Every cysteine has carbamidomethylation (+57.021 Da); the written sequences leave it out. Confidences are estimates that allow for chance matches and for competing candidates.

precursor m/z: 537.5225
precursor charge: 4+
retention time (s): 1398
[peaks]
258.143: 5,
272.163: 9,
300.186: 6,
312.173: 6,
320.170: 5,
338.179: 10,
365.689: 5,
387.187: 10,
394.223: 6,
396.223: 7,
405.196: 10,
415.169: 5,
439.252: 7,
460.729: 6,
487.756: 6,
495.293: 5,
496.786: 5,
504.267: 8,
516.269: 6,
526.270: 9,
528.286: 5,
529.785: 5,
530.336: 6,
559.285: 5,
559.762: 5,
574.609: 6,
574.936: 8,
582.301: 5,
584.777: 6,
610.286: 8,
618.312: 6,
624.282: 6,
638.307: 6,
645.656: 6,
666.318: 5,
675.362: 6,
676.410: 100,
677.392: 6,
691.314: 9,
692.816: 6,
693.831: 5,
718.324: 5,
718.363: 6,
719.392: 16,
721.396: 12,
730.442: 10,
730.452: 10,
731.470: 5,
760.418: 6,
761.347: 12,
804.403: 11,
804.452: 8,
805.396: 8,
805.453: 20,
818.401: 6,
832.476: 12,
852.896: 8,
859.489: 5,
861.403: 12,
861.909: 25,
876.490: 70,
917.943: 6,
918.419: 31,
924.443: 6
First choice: VNVISIHSEHINADNVEEK (confidence 0.99)
Modified residues: none; Chemical formula: C91H147N27O33; Theoretical neutral mass: 2146.0655 Da; Error: -2.1 ppm; Explained intensity: 24%; Bonds covered: 9 of 18; Source protein: CTP synthase (pyrG, A0A444VUG9); Residues the ladder does not order: V1-V3, S5-I6, S8-E9, H10-I11, N12-D14, E17-K19
Identified fragments: 405.20 (y3) | 504.27 (y4) | 618.31 (y5) | 918.42 (y8) | 584.78 (y10++) | 692.82 (y12++) | 761.35 (y13++) | 861.40 (y15++) | 574.61 (y15+++) | 917.94 (y16++) | 258.14 (y2-H2O) | 387.19 (y3-H2O) | 852.90 (y15-NH3++) | 495.29 (b5-H2O) | 832.48 (b8-H2O) | 320.17 (int. SIH-H2O) | 338.18 (int. SIH)

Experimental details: Taxonomy: Flavobacterium sp. F52. Sample details: strain: DSM2064 (UW101); material: whole cells; medium: minimal A medium with glucose. Proteins were digested with trypsin. Tandem mass spectra were obtained on Orbitrap Fusion.